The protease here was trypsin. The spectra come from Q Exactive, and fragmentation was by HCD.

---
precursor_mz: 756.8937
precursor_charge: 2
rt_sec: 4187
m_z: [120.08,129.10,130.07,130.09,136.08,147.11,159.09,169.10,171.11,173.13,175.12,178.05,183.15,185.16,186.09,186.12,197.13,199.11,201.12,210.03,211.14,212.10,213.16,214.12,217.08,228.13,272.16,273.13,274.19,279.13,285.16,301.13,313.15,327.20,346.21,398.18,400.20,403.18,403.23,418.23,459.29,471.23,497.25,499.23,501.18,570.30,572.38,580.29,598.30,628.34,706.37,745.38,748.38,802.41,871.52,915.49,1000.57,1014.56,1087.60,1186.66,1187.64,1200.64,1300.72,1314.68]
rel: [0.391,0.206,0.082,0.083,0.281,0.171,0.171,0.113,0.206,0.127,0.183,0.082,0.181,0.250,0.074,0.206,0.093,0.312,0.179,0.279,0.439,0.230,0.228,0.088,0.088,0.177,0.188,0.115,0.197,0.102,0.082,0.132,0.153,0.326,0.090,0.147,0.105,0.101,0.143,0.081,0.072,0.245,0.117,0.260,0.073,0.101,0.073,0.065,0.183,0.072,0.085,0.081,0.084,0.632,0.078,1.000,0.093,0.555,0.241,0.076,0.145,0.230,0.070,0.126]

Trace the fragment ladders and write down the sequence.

The precursor ion (m/z 756.8937, charge 2+) has a neutral mass of 1511.773 Da.

Take water plus a proton (19.018) as the start and read the y series from the C-terminus:
y1 175.12: +156.10 = R
y2 274.19: +99.07 = V
y3 403.23: +129.04 = E
y(n) 745.38: +342.15 = an unread stretch
y(n) 802.41: +57.03 = G
y(n) 915.49: +113.08 = L/I
y(n) 1014.56: +99.07 = V
y(n) 1200.64: +186.08 = W
y(n) 1314.68: +114.04 = N
Difference between MH+ and the last y ion: 198.10 = a gap that may be P + T (this step gives no order)

For the b series, read from the N-terminus and start from a proton (1.007):
b2 199.11: +198.10 = a gap that may be P + T (this step gives no order)
b3 313.15: +114.04 = N
b4 499.23: +186.08 = W
b5 598.30: +99.07 = V

So far the sequence reads <198.10>NWVLG<342.15>EVR, with masses in place of the unread parts. Any L could be I.

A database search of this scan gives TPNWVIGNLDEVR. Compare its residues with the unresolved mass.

198.10 = TP (calculated 198.100)
342.15 = NLD (calculated 342.154)
The peptide's calculated mass is 1511.773 Da.

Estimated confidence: 0.99
Matched peaks:
  159.09 Imm-W
  171.11 a2+
  175.12 y1+
  185.16 VI-CO internal
  199.11 b2+
  212.10 PN internal
  213.16 VI internal
  228.13 NL internal
  273.13 NW-CO internal
  274.19 y2+
  285.16 a3+
  301.13 NW internal
  313.15 b3+
  398.18 PNW internal
  400.20 NWV internal
  403.23 y3+
  471.23 a4+
  497.25 PNWV internal
  499.23 b4+
  570.30 a5+
  580.29 b5-H2O+
  598.30 b5+
  706.37 y12++
  745.38 y6+
  748.38 prec-NH3++
  802.41 y7+
  915.49 y8+
  1014.56 y9+
  1200.64 y10+
  1314.68 y11+